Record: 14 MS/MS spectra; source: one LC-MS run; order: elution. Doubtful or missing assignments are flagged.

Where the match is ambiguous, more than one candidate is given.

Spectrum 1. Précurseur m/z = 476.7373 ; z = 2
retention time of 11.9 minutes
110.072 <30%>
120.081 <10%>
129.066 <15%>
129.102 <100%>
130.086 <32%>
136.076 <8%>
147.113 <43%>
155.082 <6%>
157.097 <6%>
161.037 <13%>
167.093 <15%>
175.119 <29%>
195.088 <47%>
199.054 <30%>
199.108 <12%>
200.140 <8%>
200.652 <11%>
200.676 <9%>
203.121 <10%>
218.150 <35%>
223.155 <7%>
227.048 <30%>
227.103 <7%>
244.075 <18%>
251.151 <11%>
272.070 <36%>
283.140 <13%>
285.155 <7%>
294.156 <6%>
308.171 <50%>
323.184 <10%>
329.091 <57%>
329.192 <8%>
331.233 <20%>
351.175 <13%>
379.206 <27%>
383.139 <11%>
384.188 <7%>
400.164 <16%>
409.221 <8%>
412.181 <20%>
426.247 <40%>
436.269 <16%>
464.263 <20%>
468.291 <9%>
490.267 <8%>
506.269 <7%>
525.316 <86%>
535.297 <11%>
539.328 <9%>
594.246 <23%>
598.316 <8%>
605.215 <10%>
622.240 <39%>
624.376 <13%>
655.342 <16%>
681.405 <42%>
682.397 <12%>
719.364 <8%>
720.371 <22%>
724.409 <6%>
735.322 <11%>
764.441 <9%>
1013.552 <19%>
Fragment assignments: 129.102: y(1)-H2O | 525.316: y(5) | 329.091: b(3) | 308.171: internal-GHI | 147.113: y(1) | 681.405: y(7) | 622.240: b(6) | 272.070: b(2) | 218.150: y(2) | 130.086: y(1)-NH3 | 110.072: Imm-H | 379.206: internal-GHIA | 594.246: a(6) | 331.233: y(3) | 244.075: a(2) | 351.175: internal-GVGH | 624.376: y(6) | 735.322: b(7) | 605.215: b(6)-NH3 | 468.291: y(4) | 200.140: y(2)-H2O | 294.156: internal-VGH
Best hit: C[+57.0215]Q[-17.0265]GVGHIAK (very likely, 90%)

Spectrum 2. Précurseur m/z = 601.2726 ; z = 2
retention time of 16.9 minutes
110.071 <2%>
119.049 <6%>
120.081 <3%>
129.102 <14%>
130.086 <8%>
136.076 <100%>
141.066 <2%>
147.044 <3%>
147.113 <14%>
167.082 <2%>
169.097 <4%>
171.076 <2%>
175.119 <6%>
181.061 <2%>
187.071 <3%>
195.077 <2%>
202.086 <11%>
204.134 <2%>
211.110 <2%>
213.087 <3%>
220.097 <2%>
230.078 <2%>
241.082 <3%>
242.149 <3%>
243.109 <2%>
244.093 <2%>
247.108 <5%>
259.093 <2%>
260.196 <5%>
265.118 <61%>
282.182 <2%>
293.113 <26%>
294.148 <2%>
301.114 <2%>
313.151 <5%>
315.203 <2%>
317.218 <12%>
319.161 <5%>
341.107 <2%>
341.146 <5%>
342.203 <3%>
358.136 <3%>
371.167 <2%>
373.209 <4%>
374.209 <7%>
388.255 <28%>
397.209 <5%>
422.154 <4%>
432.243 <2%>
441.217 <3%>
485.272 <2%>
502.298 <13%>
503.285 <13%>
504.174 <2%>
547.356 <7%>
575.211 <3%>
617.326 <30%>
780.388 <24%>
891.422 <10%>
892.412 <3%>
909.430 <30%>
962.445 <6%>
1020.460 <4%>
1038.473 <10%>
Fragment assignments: 136.076: Imm-Y | 265.118: a(2) | 617.326: y(6) | 909.430: y(8) | 388.255: y(4) | 293.113: b(2) | 780.388: y(7) | 147.113: y(1) | 129.102: y(1)-H2O | 502.298: y(5) | 317.218: y(3) | 891.422: y(8)-H2O | 1038.473: y(9) | 130.086: y(1)-NH3 | 260.196: y(2) | 422.154: b(3) | 1020.460: y(9)-H2O | 242.149: internal-AGL | 892.412: y(8)-NH3 | 358.136: internal-N[+0.9840]NAG | 241.082: internal-EE-H2O | 259.093: internal-EE | 301.114: internal-N[+0.9840]NA | 485.272: y(5)-NH3 | 230.078: internal-N[+0.9840]N | 243.109: internal-NAG
Best hit: YEEYN[+0.9840]NAGLK (very likely, 85%); alternatively YEEYNN[+0.9840]AGLK (long shot, 10%)
Same sequence; the site is what is uncertain.

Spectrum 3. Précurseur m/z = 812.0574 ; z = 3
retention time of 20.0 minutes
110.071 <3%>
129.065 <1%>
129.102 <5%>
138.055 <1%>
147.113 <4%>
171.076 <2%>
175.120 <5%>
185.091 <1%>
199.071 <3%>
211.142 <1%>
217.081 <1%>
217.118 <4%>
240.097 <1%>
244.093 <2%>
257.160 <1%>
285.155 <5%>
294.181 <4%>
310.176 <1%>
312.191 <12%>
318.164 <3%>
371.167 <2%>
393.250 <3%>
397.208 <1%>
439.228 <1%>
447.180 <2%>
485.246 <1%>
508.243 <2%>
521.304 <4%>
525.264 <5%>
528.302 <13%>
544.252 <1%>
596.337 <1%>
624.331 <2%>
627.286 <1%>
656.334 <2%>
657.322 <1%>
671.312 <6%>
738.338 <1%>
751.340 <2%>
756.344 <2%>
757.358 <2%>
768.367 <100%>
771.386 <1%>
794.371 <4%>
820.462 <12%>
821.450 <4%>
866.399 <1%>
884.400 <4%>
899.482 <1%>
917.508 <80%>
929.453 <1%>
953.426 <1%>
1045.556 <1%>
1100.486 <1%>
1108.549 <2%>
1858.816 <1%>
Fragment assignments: 917.508: y(8) | 820.462: y(7) | 129.102: y(1)-H2O | 525.264: y(4) | 884.400: b(8) | 521.304: internal-PPVVQ | 147.113: y(1) | 294.181: internal-PPV | 110.071: Imm-H | 393.250: internal-PPVV | 624.331: y(5) | 756.344: b(7) | 508.243: b(5)-H2O | 866.399: b(8)-H2O | 439.228: b(4) | 738.338: b(7)-H2O | 397.208: y(3) | 899.482: y(8)-H2O | 953.426: b(9)-H2O | 1045.556: y(10) | 185.091: b(2)-H2O | 310.176: y(2)
Best hit: TTVHSTEQSSSENGAPPVVQSYK isolated at M+1 (very likely, 95%)

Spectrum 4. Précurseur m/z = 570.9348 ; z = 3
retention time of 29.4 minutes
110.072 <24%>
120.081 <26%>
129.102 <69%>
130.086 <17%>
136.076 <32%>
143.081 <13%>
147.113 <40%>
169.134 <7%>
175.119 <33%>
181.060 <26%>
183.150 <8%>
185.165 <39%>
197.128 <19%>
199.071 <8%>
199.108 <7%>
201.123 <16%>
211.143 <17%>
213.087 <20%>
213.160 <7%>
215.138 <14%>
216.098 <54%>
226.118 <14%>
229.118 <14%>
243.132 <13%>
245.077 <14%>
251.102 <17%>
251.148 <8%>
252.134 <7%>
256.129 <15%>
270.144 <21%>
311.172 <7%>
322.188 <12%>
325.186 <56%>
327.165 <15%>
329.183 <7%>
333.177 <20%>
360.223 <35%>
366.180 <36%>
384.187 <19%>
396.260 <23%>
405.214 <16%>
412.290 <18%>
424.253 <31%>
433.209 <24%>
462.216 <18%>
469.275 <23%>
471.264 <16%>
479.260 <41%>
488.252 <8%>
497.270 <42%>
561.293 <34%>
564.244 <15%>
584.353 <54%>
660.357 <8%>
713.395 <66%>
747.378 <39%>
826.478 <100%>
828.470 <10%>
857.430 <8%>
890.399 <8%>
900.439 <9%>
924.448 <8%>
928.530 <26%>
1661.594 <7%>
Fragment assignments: 129.102: y(1)-H2O | 147.113: y(1) | 747.378: y(7) | 561.293: y(5) | 136.076: Imm-Y | 433.209: b(4) | 270.144: b(3) | 333.177: y(3) | 462.216: y(4) | 130.086: y(1)-NH3 | 405.214: a(4) | 564.244: b(5) | 660.357: y(6) | 199.108: b(2) | 252.134: b(3)-H2O
Best hit: PTAYMPDSTSVVEGEK (near certain, 99%)

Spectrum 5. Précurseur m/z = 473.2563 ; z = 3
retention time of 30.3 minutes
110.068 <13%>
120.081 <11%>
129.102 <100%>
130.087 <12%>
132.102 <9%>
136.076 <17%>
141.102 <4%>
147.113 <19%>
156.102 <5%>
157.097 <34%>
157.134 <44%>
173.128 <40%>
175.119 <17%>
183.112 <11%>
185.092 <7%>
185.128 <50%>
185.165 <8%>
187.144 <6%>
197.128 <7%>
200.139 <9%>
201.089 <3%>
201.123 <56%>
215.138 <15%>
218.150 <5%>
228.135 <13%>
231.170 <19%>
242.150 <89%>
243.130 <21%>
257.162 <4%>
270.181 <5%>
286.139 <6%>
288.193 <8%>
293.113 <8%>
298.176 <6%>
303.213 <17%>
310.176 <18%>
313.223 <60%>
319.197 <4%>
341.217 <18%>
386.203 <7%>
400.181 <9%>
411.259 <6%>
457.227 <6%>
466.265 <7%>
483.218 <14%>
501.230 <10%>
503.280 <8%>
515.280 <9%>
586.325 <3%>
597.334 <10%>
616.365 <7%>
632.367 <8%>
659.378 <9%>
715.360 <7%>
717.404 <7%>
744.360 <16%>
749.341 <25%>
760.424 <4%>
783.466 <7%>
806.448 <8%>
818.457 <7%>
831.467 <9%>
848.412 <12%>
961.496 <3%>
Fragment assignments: 129.102: a(2) | 313.223: a(4) | 157.097: b(2) | 749.341: y(6) | 341.217: b(4) | 303.213: y(2) | 175.119: y(1) | 228.135: b(3) | 848.412: y(7) | 200.139: a(3) | 961.496: y(8)
Best hit: GVAINLVTDDDKR isolated at M+2 (near certain, 99%)

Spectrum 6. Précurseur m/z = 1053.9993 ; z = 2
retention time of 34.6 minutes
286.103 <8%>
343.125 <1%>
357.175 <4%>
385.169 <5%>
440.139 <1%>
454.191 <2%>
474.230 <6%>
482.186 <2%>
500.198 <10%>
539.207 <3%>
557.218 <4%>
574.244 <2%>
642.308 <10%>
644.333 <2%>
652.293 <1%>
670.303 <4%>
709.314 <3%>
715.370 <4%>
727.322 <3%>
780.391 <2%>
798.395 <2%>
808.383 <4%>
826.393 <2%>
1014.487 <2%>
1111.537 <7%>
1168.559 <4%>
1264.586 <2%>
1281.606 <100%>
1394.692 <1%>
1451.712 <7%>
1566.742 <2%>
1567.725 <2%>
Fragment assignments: 1281.606: y(13) | 500.198: internal-P[+15.9949]GDVD | 286.103: internal-P[+15.9949]GD | 1111.537: y(11) | 1451.712: y(15) | 474.230: y(4) | 385.169: internal-VP[+15.9949]GD | 557.218: internal-P[+15.9949]GDVDG | 808.383: b(9)-H2O | 715.370: y(7) | 1168.559: y(12) | 1566.742: y(16) | 1014.487: y(10) | 826.393: b(9) | 798.395: a(9) | 1264.586: y(13)-NH3 | 644.333: y(6) | 1394.692: y(14)
Best hit: GVP[+15.9949]GDVDGIP[+15.9949]GPP[+15.9949]GEAGLP[+15.9949]GER (long shot, 35%)

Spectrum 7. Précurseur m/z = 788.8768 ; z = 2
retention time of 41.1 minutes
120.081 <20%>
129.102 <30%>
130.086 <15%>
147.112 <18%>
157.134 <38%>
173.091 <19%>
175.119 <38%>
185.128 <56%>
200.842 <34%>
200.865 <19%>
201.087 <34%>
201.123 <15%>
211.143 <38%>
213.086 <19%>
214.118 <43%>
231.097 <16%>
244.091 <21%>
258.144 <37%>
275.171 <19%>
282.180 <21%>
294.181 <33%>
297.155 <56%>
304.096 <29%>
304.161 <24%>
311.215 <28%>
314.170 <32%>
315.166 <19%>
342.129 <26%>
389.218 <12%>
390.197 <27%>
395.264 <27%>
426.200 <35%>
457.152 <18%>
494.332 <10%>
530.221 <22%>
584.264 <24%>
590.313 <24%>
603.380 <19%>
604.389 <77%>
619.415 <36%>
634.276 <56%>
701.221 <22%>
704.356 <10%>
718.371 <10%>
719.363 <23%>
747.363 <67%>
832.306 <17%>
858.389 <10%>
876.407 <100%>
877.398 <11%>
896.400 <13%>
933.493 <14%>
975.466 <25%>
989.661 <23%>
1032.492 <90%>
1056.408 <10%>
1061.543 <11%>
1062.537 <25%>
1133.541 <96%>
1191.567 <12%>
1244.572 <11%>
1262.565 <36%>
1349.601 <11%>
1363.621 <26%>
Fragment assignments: 876.407: y(7) | 1133.541: y(10) | 1032.492: y(9) | 747.363: y(6) | 297.155: b(3)-H2O | 634.276: y(5) | 214.118: b(2) | 175.119: y(1) | 258.144: internal-TGV | 426.200: b(4)-H2O | 1363.621: y(12) | 975.466: y(8) | 304.161: y(2) | 584.264: b(6)-H2O | 530.221: y(4)-NH3 | 244.091: internal-NE | 315.166: b(3) | 213.086: internal-TE-H2O | 231.097: internal-TE | 201.123: internal-VT | 1244.572: y(11)-H2O | 858.389: y(7)-H2O
Best hit: [+43.0058]-AVTETGVELSNEER (very likely, 85%)

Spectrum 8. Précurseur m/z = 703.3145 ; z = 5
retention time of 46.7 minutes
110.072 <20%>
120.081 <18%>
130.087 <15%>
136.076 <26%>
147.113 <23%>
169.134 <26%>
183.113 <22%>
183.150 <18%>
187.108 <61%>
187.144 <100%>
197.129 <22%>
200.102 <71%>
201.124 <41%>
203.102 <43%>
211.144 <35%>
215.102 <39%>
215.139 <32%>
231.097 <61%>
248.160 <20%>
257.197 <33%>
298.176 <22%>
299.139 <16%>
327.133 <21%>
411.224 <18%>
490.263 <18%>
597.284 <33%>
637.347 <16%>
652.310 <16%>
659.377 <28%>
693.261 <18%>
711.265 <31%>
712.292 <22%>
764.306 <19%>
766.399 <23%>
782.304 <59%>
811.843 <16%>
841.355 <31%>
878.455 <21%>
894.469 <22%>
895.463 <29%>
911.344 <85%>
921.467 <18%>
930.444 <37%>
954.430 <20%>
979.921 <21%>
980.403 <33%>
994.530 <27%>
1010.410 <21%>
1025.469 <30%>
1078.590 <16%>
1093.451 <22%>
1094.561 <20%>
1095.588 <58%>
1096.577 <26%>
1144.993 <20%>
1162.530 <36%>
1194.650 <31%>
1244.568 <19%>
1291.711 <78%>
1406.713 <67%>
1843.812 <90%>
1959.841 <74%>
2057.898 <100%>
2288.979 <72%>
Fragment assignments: 911.344: b(8) | 1959.841: y(17) | 2288.979: y(20) | 782.304: b(7) | 1162.530: y(10) | 597.284: y(5) | 980.403: y(17)++ | 841.355: y(7) | 711.265: b(6) | 1025.469: y(9) | 136.076: Imm-Y | 147.113: y(1) | 1093.451: b(10)-H2O | 1010.410: b(9) | 954.430: y(8) | 110.072: Imm-H | 1144.993: y(20)++ | 248.160: y(2) | 411.224: y(3) | 693.261: b(6)-H2O | 130.087: y(1)-NH3
Best hit: ESHDQNAEVTITEVDSTQN[+0.9840]NHHAIEDGEYTK (long shot, 30%); alternatively ESHDQNAEVTITEVDSTQNNHHAIEDGEYTK isolated at M+1 (long shot, 25%); alternatively ESHDQNAEVTITEVDSTQNN[+0.9840]HHAIEDGEYTK (long shot, 25%)

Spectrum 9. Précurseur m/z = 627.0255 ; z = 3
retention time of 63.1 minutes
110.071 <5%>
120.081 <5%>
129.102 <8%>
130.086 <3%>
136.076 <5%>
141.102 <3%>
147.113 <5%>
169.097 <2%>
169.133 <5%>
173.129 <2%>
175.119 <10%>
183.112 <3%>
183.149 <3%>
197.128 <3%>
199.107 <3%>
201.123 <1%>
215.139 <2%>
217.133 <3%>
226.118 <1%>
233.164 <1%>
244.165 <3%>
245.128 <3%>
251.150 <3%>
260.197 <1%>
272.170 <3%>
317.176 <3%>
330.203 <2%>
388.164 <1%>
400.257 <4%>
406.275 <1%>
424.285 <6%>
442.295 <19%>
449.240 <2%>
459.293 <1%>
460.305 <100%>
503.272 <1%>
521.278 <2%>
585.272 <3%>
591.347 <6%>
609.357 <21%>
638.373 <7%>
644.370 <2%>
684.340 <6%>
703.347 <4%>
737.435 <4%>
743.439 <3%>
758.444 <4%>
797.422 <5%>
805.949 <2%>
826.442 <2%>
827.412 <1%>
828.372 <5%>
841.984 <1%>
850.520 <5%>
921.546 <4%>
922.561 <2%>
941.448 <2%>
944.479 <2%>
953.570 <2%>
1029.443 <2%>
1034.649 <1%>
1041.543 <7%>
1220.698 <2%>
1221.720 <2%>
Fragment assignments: 175.119: y(1) | 638.373: y(5) | 136.076: Imm-Y | 850.520: y(7) | 797.422: y(15)-NH3++ | 169.133: a(2) | 110.071: Imm-H | 921.546: y(8) | 400.257: y(3) | 737.435: y(6) | 197.128: b(2) | 272.170: y(2) | 1220.698: y(11) | 805.949: y(15)++ | 1034.649: y(9)
Best hit: VPAGGYLGELALVTHKPR isolated at M+1 (near certain, 99%)

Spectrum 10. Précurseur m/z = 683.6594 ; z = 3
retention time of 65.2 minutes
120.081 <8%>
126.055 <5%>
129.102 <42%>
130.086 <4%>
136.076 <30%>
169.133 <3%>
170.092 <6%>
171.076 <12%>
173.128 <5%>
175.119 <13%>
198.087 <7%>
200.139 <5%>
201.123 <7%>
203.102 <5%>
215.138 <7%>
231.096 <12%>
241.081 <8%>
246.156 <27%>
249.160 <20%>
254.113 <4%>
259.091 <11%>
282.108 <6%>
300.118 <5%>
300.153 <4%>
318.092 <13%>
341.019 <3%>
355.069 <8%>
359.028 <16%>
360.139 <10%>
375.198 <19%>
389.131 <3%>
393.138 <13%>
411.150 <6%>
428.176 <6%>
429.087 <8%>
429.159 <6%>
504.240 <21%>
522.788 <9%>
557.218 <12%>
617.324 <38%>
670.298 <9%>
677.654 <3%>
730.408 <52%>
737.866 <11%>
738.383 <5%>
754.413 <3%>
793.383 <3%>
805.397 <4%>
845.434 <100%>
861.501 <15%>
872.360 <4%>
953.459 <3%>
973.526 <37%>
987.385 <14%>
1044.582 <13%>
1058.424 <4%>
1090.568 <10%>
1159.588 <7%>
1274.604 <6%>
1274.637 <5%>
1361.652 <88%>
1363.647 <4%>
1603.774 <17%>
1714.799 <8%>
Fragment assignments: 845.434: y(7) | 1361.652: y(12) | 730.408: y(6) | 617.324: y(5) | 973.526: y(8) | 246.156: y(2) | 504.240: y(4) | 375.198: y(3) | 1603.774: y(14) | 987.385: b(9)-H2O | 318.092: internal-SDD | 175.119: y(1) | 231.096: internal-TE | 557.218: b(5)-H2O | 737.866: y(13)++ | 259.091: internal-EE | 360.139: internal-TEE | 522.788: y(9)++ | 670.298: b(6)-H2O | 1714.799: y(15)-H2O | 241.081: internal-EE-H2O | 198.087: b(2)-H2O | 201.123: internal-IS | 1159.588: y(10) | 429.159: b(4)-NH3 | 428.176: b(4)-H2O | 203.102: internal-TE-CO | 300.118: b(3)-NH3 | 200.139: internal-AK | 173.128: internal-IS-CO | 1058.424: b(10)-H2O | 872.360: b(8)-H2O | 793.383: y(14)-H2O++ | 677.654: p-H2O+++ | 389.131: internal-SDDA
Best hit: QSTEEISDDAKDLLEEAR (likely, 75%)

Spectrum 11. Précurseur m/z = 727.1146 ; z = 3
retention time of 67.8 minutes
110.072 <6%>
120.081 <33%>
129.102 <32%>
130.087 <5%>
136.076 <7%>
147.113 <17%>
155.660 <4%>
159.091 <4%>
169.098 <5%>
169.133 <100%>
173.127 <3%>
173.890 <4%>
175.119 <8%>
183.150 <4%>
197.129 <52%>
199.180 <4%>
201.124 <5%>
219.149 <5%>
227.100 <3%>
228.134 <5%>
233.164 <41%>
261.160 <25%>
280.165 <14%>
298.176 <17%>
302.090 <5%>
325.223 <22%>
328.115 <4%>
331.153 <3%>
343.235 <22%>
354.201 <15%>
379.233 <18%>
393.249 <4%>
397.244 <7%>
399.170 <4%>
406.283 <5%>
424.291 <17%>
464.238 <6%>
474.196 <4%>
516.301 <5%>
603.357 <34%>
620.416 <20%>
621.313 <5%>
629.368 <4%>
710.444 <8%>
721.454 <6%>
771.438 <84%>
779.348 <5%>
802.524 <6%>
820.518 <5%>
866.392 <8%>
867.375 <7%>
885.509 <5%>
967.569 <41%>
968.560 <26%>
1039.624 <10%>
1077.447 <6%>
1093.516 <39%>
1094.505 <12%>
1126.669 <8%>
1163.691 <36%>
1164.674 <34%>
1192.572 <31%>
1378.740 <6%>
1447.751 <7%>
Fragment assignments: 169.133: a(2) | 771.438: y(7) | 197.129: b(2) | 967.569: y(9) | 1163.691: y(11) | 603.357: y(5) | 129.102: y(1)-H2O | 343.235: y(3) | 325.223: y(3)-H2O | 620.416: internal-PVKVPV | 298.176: internal-PVT | 147.113: y(1) | 424.291: internal-VPVK | 280.165: internal-PVT-H2O | 136.076: Imm-Y | 397.244: internal-VPVT | 201.124: internal-VT | 169.098: internal-PA | 130.087: y(1)-NH3 | 393.249: b(4) | 173.127: internal-VT-CO
Best hit: PVPVTVPVKVPVPVPAPYPVK (likely, 75%); alternatively VPPVTVPVKVPVPVPAPYPVK (long shot, 5%)
The peaks leave doubt about the order of one residue pair.

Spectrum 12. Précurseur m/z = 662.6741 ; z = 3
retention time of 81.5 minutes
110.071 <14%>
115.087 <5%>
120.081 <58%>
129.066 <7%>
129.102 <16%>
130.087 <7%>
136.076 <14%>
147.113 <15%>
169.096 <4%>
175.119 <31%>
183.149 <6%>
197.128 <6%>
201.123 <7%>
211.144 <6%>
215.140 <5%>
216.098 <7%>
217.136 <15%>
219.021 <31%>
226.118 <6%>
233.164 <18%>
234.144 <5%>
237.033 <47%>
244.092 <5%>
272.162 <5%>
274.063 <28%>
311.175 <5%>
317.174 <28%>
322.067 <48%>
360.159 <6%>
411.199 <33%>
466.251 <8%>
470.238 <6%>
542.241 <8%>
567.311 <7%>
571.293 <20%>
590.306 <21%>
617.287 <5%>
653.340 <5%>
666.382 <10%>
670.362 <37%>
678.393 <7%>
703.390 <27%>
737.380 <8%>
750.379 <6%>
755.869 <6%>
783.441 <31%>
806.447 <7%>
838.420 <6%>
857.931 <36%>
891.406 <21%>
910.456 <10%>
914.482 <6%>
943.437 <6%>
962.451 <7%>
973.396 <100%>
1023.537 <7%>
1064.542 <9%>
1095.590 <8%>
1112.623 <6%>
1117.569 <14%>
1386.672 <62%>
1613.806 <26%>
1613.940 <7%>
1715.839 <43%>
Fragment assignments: 1386.672: y(12) | 120.081: Imm-F | 857.931: y(15)++ | 175.119: y(1) | 1613.806: y(14) | 891.406: b(9) | 136.076: Imm-Y | 737.380: b(8)-NH3 | 1095.590: y(9) | 962.451: b(10) | 806.447: y(6) | 678.393: y(5) | 914.482: y(16)++ | 750.379: y(13)++ | 272.162: b(3)
Best hit: TGITNLPGDAFAQNLYLR plus a sodium ion in place of a proton (+21.982 Da), site not determined (very likely, 90%)

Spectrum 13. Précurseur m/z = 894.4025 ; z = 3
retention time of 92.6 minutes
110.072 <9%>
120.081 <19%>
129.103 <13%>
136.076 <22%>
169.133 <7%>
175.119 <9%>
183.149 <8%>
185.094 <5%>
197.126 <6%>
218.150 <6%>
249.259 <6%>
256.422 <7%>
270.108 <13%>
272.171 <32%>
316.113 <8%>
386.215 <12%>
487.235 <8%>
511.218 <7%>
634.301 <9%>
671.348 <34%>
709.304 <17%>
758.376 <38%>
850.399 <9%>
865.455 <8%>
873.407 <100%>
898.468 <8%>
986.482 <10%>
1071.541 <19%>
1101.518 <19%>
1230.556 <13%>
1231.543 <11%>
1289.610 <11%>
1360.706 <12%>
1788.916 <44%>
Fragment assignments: 873.407: y(8) | 758.376: y(7) | 671.348: y(6) | 272.171: y(2) | 1101.518: y(10) | 120.081: Imm-F | 1230.556: y(11) | 386.215: y(3) | 986.482: y(9) | 175.119: y(1) | 850.399: y(16)++ | 316.113: internal-AED
Best hit: LFMMAC[+57.0215]PMP[+15.9949]DGLAEDIDSGEVNPR (toss-up, 45%); alternatively LFM[+15.9949]MAC[+57.0215]PMPDGLAEDIDSGEVNPR (long shot, 15%); alternatively LFMMAC[+57.0215]PM[+15.9949]PDGLAEDIDSGEVNPR (long shot, 10%); alternatively LFMM[+15.9949]AC[+57.0215]PMPDGLAEDIDSGEVNPR (long shot, 10%)
Same sequence; the site is what is uncertain.

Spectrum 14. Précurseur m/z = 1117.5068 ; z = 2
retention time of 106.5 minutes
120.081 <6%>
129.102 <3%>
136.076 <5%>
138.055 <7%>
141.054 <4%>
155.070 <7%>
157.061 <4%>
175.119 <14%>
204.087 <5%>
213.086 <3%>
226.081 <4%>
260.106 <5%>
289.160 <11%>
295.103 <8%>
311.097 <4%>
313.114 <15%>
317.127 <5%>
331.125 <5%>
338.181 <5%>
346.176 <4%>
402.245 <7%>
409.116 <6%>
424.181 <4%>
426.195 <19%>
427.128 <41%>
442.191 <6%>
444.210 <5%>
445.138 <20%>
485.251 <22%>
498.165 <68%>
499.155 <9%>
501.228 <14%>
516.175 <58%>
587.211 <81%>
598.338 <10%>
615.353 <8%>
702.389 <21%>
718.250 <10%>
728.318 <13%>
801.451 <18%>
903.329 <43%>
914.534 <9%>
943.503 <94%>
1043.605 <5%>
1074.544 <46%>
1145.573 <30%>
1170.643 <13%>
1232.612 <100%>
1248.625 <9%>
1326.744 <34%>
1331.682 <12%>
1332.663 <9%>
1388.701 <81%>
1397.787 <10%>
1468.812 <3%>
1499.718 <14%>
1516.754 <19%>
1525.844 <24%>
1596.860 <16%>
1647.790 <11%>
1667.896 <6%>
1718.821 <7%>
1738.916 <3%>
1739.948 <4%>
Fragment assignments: 1232.612: y(10) | 943.503: y(7) | 587.211: b(6) | 1388.701: y(12) | 498.165: b(5)-H2O | 516.175: b(5) | 1074.544: y(8) | 903.329: b(9) | 427.128: b(4)-H2O | 1145.573: y(9) | 485.251: y(3) | 445.138: b(4) | 1516.754: y(13) | 175.119: y(1) | 1499.718: y(13)-NH3 | 1331.682: y(11) | 1647.790: y(14) | 718.250: b(7) | 598.338: y(4) | 1718.821: y(15) | 120.081: Imm-F | 260.106: internal-MQ | 338.181: y(2) | 317.127: internal-MQG | 136.076: Imm-Y | 346.176: internal-PTF
Best hit: C[+39.9949]AETAAMQGVSAMPTFIFYR (likely, 70%)

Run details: Species: Apis mellifera. The study asks why honey bees selected for royal jelly production raise far more queens, focusing on sensory differences in nurse bees. Antennal proteomes of nurse bees from unselected Italian bees and royal jelly bees (3 colonies each) were compared by label-free quantification. Protease for the digest: trypsin. Measurements were performed with Q Exactive as the instrument.